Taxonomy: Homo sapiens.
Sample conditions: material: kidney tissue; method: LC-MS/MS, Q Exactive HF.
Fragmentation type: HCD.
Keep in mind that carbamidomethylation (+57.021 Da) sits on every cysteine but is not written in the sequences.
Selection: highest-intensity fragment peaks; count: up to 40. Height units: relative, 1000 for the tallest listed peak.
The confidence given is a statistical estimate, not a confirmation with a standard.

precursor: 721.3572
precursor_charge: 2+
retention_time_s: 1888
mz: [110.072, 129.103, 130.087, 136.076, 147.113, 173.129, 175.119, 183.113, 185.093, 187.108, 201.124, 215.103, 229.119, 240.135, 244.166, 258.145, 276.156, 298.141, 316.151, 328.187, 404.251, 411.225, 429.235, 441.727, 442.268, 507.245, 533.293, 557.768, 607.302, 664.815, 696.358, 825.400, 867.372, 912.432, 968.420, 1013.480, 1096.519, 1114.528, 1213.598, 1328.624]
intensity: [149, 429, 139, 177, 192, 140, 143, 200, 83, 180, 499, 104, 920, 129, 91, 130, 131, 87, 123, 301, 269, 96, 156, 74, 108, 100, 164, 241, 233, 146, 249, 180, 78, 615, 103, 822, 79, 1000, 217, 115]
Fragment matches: y1 147.113 | y2 276.156 | y3 404.251 | y4 533.293 | y5 696.358 | y6 825.400 | y7 912.432 | y8 1013.480 | y8 2+ 507.245 | y9 1114.528 | y9 2+ 557.768 | y10 1213.598 | y10 2+ 607.302 | y11 1328.624 | y11 2+ 664.815 | b2 229.119 | b3 328.187 | b4 429.235 | y1-H2O 129.103 | y1-NH3 130.087 | y2-H2O 258.145 | y9-H2O 1096.519 | b4-H2O 411.225 | a2 201.124 | int(DV-CO) 187.108 | int(DV) 215.103 | int(DVT-H2O) 298.141 | int(DVT) 316.151 | imm Y 136.076
Call: LDVTTSEYEKEK (99%)
Mods: none | Molecular formula: C62H100N14O25 | Theoretical neutral mass: 1440.6984 Da | Intensity explained: 86% | Backbone bonds with an ion: 11 of 11 | Protein match: 60 kDa heat shock protein, mitochondrial (HSPD1, P10809) | Taxon: Homo sapiens | Measured neutral mass: 1440.700 Da | Order taken from the database: none